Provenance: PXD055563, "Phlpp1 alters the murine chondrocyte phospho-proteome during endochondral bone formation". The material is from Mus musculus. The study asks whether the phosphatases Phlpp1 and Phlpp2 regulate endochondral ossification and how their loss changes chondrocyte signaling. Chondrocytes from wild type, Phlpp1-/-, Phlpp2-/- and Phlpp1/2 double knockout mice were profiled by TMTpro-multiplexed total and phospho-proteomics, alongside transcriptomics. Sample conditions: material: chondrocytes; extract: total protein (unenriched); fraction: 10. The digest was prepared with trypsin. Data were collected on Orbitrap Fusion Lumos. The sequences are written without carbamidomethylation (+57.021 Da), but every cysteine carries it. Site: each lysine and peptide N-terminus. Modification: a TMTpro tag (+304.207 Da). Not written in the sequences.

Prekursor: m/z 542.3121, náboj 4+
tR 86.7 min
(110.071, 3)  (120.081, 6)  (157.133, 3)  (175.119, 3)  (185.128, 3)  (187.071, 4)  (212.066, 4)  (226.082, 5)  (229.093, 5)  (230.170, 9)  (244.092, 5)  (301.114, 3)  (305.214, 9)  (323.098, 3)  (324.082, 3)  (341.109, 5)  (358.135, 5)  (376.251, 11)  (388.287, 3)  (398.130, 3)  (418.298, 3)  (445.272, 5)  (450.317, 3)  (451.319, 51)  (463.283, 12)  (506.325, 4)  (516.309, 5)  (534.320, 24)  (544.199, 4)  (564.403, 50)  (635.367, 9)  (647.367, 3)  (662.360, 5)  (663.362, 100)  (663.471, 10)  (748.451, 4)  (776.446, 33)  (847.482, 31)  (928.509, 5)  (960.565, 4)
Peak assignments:
  663.362 b4
  451.319 y1
  564.403 y2
  776.446 b5
  847.482 b6
  534.320 b3
  463.283 b2
  376.251 b1
  663.471 y3
  635.367 a4
  305.214 intact tag
  226.082 int. EN-H2O
  244.092 int. EN
  229.093 int. NN
  358.135 int. ENN
  445.272 b2-H2O
  516.309 b3-H2O
  506.325 a3
  187.071 int. GE
  960.565 b7
  748.451 a5
  157.133 int. LA-CO
  301.114 int. GEN
  185.128 int. LA
Candidates, best first:
1. ASAELALGENNEVLK, very high, 99%
Theoretical neutral mass: 2165.2189 Da; Precursor mass error: +0.2 ppm; Intensity explained: 86%; Bond coverage: 10 of 14; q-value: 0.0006; Taxon: Mus musculus; Neutral mass: 2165.219 Da